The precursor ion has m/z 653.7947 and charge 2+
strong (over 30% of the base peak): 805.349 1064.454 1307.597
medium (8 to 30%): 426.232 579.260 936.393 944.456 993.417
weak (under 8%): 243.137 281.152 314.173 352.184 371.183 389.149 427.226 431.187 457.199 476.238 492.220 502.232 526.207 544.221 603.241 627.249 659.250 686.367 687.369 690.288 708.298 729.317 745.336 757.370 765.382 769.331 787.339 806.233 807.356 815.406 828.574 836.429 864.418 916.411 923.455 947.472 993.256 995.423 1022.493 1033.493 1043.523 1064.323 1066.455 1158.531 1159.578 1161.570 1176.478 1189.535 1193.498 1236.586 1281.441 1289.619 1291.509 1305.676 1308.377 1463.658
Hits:
  LEAGMPESTEDK, probability 99%
Mods: none; Calculated mass: 1305.5758 Da; Explained intensity: 47%; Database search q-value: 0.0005; Organism: Mus musculus; Stretches of unproven order: S8-T9, E10-K12
Peak labels: 579.26 (y5+), 708.30 (y6+ +E), 805.35 (y7+ +P), 936.39 (y8+ +M), 993.42 (y9+ +G), 1064.45 (y10+ +A), 1193.50 (y11+ +E), 243.14 (b2+ +LE), 314.17 (b3+ +A), 502.23 (b5+ +GM), 916.41 (b9+), 690.29 (y6-H2O+), 787.34 (y7-H2O+), 1176.48 (y11-NH3+), 389.15 (int EAGM), 544.22 (int PESTE), 659.25 (int PESTED)

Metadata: The sample was prepared from Mus musculus. Neuropeptides in the extracellular space of mouse primary somatosensory cortex were sampled in vivo with a membrane-free silicon nanodialysis probe and analysed by LC-MS (DDA-PASEF discovery, PRM-PASEF targeted). Somatosensory cortex tissue extracts were analysed by DDA to build a spectral library and to compare peptides with local mRNA expression. Dialysate: collected in capillaries, C18 ZipTip cleanup. Tissue: three-step extraction (water, acidified acetone, 0.25% formic acid). nanoElute C18 column (75 µm x 150 mm), 0.1% formic acid/acetonitrile gradient, timsTOF Pro, DDA-PASEF or PRM-PASEF. Protease digestion: not performed. Which instrument? timsTOF Pro.